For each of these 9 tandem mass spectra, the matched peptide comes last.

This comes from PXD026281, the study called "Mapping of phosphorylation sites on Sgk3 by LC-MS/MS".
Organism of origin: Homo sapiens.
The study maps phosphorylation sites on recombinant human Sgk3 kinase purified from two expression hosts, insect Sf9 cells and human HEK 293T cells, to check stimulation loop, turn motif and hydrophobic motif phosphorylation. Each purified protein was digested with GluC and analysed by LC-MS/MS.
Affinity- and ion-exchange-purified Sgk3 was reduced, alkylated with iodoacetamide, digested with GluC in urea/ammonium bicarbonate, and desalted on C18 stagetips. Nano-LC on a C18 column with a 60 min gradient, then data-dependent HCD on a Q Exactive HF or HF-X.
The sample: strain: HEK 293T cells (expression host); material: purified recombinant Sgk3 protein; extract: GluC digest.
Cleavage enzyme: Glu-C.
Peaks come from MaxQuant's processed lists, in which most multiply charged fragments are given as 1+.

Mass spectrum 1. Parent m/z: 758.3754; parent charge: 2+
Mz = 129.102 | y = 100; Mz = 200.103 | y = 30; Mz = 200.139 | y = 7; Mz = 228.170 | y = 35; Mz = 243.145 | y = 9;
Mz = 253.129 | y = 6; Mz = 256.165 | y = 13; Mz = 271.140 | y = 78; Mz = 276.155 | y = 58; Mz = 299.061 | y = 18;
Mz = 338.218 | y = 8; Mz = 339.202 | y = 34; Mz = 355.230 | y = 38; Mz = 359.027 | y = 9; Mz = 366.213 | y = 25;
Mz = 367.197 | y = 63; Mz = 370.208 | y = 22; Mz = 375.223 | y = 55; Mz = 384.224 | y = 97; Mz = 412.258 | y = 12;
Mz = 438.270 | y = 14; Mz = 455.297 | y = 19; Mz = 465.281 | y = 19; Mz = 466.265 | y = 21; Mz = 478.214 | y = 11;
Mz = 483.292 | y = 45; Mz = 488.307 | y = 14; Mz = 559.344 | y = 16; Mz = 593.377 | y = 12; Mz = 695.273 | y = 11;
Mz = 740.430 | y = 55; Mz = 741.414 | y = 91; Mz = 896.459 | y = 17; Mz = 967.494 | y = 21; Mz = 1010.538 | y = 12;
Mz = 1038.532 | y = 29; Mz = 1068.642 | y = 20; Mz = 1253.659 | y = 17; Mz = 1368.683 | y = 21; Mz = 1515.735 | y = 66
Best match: SRAQLGGPEAAKSDE (confidence 0.90)
Formula: C61H102N20O25
Theoretical neutral mass: 1514.7325 Da
Matched intensity: 15%
Protein: Heat shock protein beta-1 (HSPB1, P04792)
Species: Homo sapiens
Order taken from the database: S1-E9, K12-S13
Marked peaks: 478.214 = y4, 896.459 = b9, 967.494 = b10, 1010.538 = a11, 1038.532 = b11, 1253.659 = b13, 1368.683 = b14, 1515.735 = precursor

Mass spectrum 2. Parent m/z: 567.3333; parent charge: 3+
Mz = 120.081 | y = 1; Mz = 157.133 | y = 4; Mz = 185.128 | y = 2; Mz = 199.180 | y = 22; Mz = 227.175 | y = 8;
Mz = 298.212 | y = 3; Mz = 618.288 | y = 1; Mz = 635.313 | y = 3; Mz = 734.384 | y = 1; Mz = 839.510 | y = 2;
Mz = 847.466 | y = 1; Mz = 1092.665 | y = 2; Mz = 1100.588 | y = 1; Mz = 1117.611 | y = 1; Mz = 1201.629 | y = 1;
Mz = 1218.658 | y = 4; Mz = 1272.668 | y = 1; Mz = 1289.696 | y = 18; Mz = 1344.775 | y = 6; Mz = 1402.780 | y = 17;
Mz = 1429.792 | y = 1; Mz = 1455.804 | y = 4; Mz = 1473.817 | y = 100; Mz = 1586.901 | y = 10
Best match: LIAIATGGRIVPRFSE (confidence 0.99)
Formula: C77H130N22O21
Theoretical neutral mass: 1698.9781 Da
Matched intensity: 95%
Protein: T-complex protein 1 subunit epsilon (CCT5, P48643)
Species: Homo sapiens
Order taken from the database: G7-R9, P12-E16
Marked peaks: 120.081 = F immonium, 157.133 = int. IA-CO, 185.128 = int. IA, 199.180 = a2, 227.175 = b2, 298.212 = b3, 618.288 = y5-NH3, 635.313 = y5, 734.384 = y6, 847.466 = y7, 1100.588 = y10-NH3, 1117.611 = y10, 1201.629 = y11-NH3, 1218.658 = y11, 1272.668 = y12-NH3, 1289.696 = y12, 1402.780 = y13, 1455.804 = y14-H2O, 1473.817 = y14, 1586.901 = y15

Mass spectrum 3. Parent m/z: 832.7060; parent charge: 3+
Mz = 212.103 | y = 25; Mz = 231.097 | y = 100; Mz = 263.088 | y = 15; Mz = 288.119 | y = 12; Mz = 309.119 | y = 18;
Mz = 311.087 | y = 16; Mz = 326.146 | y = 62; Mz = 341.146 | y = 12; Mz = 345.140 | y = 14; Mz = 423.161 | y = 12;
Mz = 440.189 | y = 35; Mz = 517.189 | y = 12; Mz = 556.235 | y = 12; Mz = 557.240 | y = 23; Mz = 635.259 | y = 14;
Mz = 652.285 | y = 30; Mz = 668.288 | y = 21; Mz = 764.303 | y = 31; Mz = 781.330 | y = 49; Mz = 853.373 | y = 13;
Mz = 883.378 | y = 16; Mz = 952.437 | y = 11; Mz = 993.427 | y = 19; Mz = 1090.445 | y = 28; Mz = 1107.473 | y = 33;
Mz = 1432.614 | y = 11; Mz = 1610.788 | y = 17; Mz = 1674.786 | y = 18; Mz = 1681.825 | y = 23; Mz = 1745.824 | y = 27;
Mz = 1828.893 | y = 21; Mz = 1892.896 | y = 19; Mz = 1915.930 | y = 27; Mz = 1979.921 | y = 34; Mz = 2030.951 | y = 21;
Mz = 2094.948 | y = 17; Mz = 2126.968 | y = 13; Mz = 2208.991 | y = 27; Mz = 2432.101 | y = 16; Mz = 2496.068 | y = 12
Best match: TGENDSFAGKGHTNQVSRM[Oxidation]TVDE (confidence 0.90)
Formula: C100H158N32O41S
Theoretical neutral mass: 2495.0983 Da
Matched intensity: 34%
Protein: WD repeat-containing protein 1 (WDR1, O75083)
Species: Homo sapiens
Order taken from the database: T1-E3, G9-Q15, S17-V21, D22-E23
Marked peaks: 263.088 = y2, 288.119 = b3, 517.189 = b5, 853.373 = y7, 952.437 = y8, 1610.788 = y15-CH4SO, 1674.786 = y15, 1681.825 = y16-CH4SO, 1745.824 = y16, 1828.893 = y17-CH4SO, 1892.896 = y17, 1915.930 = y18-CH4SO, 1979.921 = y18, 2030.951 = y19-CH4SO, 2094.948 = y19, 2208.991 = y20

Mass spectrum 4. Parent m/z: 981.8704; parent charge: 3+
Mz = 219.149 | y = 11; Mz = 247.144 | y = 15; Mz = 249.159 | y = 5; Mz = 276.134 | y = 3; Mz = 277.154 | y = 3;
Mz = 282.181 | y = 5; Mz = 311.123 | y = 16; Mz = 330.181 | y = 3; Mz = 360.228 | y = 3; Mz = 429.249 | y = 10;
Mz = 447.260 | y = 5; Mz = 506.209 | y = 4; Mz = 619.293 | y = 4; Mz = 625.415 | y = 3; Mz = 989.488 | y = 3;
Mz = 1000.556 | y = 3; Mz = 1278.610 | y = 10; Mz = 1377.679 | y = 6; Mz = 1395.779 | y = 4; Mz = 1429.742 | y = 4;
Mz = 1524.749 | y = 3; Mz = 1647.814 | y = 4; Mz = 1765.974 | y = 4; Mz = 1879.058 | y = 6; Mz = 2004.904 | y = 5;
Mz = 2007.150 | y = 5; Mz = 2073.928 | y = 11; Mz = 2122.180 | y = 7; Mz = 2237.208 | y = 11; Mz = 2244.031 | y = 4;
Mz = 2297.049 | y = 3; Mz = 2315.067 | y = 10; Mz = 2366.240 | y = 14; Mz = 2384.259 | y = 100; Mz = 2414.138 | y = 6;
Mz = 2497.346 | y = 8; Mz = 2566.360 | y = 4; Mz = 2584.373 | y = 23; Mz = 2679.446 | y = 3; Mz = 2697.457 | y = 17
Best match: VFLSLPC[Carbamidomethyl]ILNARGLTSVINQKLKDDE (confidence 0.90)
Formula: C130H219N35O40S
Theoretical neutral mass: 2942.5899 Da
Matched intensity: 60%
Protein: L-lactate dehydrogenase B chain (LDHB, P07195)
Species: Homo sapiens
Order taken from the database: V1-F2, P6-I18, N19-K21, K23-E26
Marked peaks: 219.149 = a2, 247.144 = b2, 360.228 = b3, 429.249 = b4-H2O, 447.260 = b4, 506.209 = y4, 619.293 = y5, 989.488 = y8, 2366.240 = y21-H2O, 2384.259 = y21, 2497.346 = y22, 2566.360 = y23-H2O, 2584.373 = y23, 2679.446 = y24-H2O, 2697.457 = y24

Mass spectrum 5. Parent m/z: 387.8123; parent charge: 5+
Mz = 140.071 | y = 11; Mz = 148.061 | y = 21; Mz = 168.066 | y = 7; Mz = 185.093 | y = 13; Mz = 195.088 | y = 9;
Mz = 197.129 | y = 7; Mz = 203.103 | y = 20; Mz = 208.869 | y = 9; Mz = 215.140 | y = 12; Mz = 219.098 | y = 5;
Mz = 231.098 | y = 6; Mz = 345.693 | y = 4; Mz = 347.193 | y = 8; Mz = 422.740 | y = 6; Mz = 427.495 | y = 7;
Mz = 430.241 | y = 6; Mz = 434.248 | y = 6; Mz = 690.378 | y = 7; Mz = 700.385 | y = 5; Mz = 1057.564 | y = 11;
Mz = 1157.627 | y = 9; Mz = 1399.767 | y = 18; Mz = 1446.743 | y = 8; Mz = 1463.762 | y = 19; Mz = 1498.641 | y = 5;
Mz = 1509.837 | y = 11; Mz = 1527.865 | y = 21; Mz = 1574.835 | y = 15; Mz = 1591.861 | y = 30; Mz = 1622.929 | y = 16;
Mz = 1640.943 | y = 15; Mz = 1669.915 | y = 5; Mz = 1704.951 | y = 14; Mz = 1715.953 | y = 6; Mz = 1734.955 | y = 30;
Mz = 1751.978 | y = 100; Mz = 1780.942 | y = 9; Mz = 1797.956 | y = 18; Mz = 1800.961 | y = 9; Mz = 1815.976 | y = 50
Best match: TEIKNKM[Oxidation]QQKSQKKAE (confidence 0.90)
Formula: C80H143N25O28S
Theoretical neutral mass: 1934.0255 Da
Matched intensity: 48%
Protein: Calcyclin-binding protein (CACYBP, Q9HB71)
Species: Homo sapiens
Order taken from the database: T1-E2, N5-K10, S11-K13
Marked peaks: 148.061 = y1, 203.103 = a2, 219.098 = y2, 231.098 = b2, 345.693 = y6++, 347.193 = y3, 690.378 = y6, 1057.564 = y9-NH3, 1157.627 = y10-CH4SO, 1399.767 = y12-CH4SO, 1446.743 = y12-NH3, 1463.762 = y12, 1527.865 = y13-CH4SO, 1574.835 = y13-NH3, 1591.861 = y13, 1640.943 = y14-CH4SO, 1704.951 = y14, 1815.976 = y15-H2O

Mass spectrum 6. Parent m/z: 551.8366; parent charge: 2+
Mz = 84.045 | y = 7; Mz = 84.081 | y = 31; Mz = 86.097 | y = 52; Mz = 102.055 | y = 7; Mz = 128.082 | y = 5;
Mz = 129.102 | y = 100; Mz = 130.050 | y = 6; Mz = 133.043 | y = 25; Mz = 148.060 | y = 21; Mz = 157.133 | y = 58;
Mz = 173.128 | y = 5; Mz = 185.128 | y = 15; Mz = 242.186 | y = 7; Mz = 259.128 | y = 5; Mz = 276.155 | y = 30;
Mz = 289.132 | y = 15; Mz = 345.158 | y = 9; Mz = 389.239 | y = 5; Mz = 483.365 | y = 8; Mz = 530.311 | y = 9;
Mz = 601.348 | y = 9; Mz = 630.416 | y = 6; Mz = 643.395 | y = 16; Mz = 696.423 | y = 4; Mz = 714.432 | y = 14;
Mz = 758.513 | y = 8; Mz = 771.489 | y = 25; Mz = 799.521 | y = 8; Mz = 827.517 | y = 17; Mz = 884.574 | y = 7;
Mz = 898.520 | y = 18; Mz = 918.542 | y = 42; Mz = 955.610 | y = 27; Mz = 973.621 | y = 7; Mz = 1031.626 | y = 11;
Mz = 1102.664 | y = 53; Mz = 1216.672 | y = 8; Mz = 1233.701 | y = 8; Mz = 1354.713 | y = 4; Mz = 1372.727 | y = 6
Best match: ALC[Carbamidomethyl]KKIIKE (confidence 0.99)
Formula: C49H91N13O13S
Theoretical neutral mass: 1101.6580 Da
Matched intensity: 71%
Protein: Threonine--tRNA ligase 1, cytoplasmic (TARS1, P26639)
Species: Homo sapiens
Order taken from the database: none
Marked peaks: 84.045 = E-H2O immonium, 84.081 = K-NH3 immonium, 86.097 = L/I immonium, 102.055 = E immonium, 130.050 = y1-H2O, 133.043 = C(cam) immonium, 148.060 = y1, 157.133 = a2, 185.128 = b2, 242.186 = int. KI, 259.128 = y2-NH3, 276.155 = y2, 289.132 = int. C[Carbamidomethyl]K, 345.158 = b3, 389.239 = y3, 483.365 = int. KKII, 530.311 = int. LC[Carbamidomethyl]KK, 601.348 = b5, 630.416 = y5, 696.423 = b6-H2O, 714.432 = b6, 758.513 = y6, 799.521 = a7, 827.517 = b7, 918.542 = y7, 955.610 = b8, 1031.626 = y8, 1102.664 = precursor

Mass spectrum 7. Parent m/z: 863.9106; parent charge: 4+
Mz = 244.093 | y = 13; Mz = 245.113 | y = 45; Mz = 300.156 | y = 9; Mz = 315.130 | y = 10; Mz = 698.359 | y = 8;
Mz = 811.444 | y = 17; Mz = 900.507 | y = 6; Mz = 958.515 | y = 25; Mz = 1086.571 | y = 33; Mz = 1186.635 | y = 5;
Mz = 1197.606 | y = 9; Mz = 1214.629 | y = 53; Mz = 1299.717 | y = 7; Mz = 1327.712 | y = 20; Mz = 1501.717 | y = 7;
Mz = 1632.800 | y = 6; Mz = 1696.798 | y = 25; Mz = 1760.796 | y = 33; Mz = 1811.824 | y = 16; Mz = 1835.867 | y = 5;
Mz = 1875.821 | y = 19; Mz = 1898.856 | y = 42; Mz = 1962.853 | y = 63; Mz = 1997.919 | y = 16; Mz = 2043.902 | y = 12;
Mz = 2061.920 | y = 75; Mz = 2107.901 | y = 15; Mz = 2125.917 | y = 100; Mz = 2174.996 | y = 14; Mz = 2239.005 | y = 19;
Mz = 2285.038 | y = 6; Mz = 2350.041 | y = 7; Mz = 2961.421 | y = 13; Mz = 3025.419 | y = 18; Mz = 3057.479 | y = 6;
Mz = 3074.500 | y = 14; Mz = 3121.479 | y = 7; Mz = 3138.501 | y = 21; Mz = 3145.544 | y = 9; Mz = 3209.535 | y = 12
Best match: GDAALNRLFQQIYSDGSDEVKRAM[Oxidation]NKSFM[Oxidation]E (confidence 0.90)
Formula: C146H230N42O51S2
Theoretical neutral mass: 3451.6137 Da
Matched intensity: 87%
Protein: Protein SGT1 homolog (SUGT1, Q9Y2Z0)
Species: Homo sapiens
Order taken from the database: G1-A3, N6-R7, G16-D18, E19-E30
Marked peaks: 244.093 = b3, 315.130 = b4, 698.359 = b7, 811.444 = b8, 958.515 = b9, 1086.571 = b10, 1186.635 = a11, 1197.606 = b11-NH3, 1214.629 = b11, 1299.717 = a12, 1327.712 = b12, 1501.717 = y12, 1696.798 = y15-CH4SO, 1760.796 = y15, 1811.824 = y16-CH4SO, 1875.821 = y16, 1898.856 = y17-CH4SO, 1962.853 = y17, 2061.920 = y18-CH4SO, 2107.901 = y18-H2O, 2125.917 = y18, 2174.996 = y19-CH4SO, 2239.005 = y19, 2350.041 = y20-NH3, 2961.421 = y25-CH4SO, 3025.419 = y25, 3074.500 = y26-CH4SO, 3121.479 = y26-NH3, 3138.501 = y26, 3145.544 = y27-CH4SO, 3209.535 = y27

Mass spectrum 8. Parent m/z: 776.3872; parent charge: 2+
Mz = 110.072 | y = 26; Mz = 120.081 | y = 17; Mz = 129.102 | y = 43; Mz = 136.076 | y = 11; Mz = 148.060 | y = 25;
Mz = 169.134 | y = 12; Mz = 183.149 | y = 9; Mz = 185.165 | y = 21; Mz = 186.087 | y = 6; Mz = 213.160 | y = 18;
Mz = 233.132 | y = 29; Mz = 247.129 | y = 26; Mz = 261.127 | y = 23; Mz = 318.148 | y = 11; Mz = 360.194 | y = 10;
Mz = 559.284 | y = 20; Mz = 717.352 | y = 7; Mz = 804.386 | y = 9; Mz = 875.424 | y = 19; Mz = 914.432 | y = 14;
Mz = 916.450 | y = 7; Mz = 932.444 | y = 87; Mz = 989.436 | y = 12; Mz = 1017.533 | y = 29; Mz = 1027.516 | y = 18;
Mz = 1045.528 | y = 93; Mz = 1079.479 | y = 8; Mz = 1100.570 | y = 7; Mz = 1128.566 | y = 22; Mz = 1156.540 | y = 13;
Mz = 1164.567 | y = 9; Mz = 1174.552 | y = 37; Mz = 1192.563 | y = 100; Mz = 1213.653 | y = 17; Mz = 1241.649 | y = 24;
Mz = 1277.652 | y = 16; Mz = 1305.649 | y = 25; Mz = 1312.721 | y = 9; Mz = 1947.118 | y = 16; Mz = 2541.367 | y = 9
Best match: SRISDTGSAGLM[Oxidation]LVE (confidence 0.99)
Formula: C63H110N18O25S
Theoretical neutral mass: 1550.7610 Da
Matched intensity: 76%
Protein: Protein disulfide-isomerase A3 (PDIA3, P30101)
Species: Homo sapiens
Order taken from the database: S1-D5, T6-G7
Marked peaks: 148.060 = y1, 185.165 = int. LV-CO, 213.160 = int. LV, 233.132 = int. LM[Oxidation]-CO, 247.129 = y2, 261.127 = int. LM[Oxidation], 318.148 = int. GLM[Oxidation], 360.194 = int. M[Oxidation]LV, 559.284 = b5, 717.352 = b7, 804.386 = b8, 875.424 = b9, 914.432 = b10-H2O, 932.444 = b10, 1017.533 = a11, 1027.516 = b11-H2O, 1045.528 = b11, 1128.566 = b12-CH4SO, 1164.567 = a12, 1174.552 = b12-H2O, 1192.563 = b12, 1241.649 = b13-CH4SO, 1277.652 = a13, 1305.649 = b13

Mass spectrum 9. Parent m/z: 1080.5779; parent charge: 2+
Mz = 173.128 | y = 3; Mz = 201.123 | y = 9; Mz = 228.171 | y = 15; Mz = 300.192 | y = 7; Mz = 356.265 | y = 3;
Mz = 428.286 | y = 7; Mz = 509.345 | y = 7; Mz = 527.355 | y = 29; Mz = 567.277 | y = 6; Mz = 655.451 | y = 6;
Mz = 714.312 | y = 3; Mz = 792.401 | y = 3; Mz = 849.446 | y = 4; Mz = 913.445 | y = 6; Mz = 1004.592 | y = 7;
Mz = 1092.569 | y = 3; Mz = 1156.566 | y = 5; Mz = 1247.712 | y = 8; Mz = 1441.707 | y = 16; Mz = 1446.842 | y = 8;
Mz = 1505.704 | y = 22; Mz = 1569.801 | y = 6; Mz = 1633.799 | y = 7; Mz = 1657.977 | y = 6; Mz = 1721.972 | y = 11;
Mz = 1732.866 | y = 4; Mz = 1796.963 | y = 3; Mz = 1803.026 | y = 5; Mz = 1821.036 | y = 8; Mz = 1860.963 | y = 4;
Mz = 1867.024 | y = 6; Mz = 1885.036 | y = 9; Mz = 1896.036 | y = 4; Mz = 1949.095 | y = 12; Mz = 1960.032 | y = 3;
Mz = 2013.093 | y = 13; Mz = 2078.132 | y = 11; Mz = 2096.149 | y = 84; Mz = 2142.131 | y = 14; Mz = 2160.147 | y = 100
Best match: TVVKVKPHDKDAKM[Oxidation]KYQE (confidence 0.99)
Formula: C95H158N26O29S
Theoretical neutral mass: 2159.1409 Da
Matched intensity: 73%
Protein: Serine/threonine-protein phosphatase 5 (PPP5C, P53041)
Species: Homo sapiens
Order taken from the database: T1-V2, P7-D9, K10-D11, A12-K13
Marked peaks: 173.128 = a2, 201.123 = b2, 300.192 = b3, 356.265 = int. KVK, 428.286 = b4, 509.345 = b5-H2O, 527.355 = b5, 567.277 = y4, 655.451 = b6, 714.312 = y5, 849.446 = y7-CH4SO, 913.445 = y7, 1004.592 = b9, 1092.569 = y9-CH4SO, 1156.566 = y9, 1247.712 = b11, 1441.707 = y12-CH4SO, 1446.842 = b13, 1505.704 = y12, 1569.801 = y13-CH4SO, 1633.799 = y13, 1657.977 = b15-CH4SO, 1721.972 = b15, 1732.866 = y14, 1796.963 = y15-CH4SO, 1821.036 = b16-CH4SO, 1860.963 = y15, 1867.024 = b16-H2O, 1885.036 = b16, 1896.036 = y16-CH4SO, 1949.095 = b17-CH4SO, 1960.032 = y16, 2013.093 = b17, 2160.147 = precursor